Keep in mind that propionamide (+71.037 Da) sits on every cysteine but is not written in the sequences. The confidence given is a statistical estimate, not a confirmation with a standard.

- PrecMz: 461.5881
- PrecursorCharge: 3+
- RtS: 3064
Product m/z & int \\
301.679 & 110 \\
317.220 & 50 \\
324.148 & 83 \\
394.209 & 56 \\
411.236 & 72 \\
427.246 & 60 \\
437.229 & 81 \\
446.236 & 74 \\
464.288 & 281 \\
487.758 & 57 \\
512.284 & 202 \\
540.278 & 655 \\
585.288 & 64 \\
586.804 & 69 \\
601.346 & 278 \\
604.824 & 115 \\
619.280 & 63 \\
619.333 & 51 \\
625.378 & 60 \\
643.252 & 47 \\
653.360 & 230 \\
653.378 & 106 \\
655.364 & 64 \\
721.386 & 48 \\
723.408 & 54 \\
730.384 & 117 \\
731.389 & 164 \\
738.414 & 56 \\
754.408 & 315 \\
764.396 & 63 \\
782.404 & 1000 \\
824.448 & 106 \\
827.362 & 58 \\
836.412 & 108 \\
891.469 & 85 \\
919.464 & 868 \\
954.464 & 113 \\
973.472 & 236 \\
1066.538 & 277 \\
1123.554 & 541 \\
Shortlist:
* FLSPREPFYVK (prob. 90%)
Backbone bonds with an ion: 3 of 10
Species: Homo sapiens
Measured neutral mass: 1381.742 Da
Order not fixed by the main ion series: F1-R5, P7-F8, Y9-K11
Assigned peaks:
487.758: b8(2+)
601.346: b5
653.360: y5
730.384: b6
764.396: y6-H2O
782.404: y6

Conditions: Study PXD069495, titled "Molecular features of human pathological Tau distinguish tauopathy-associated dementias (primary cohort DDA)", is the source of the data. Taxon: Homo sapiens. Experimental condition: material: cerebral cortex; clinical group: chronic traumatic encephalopathy; extract: sarkosyl-insoluble fraction. The protease used was trypsin. Instrument: timsTOF Pro.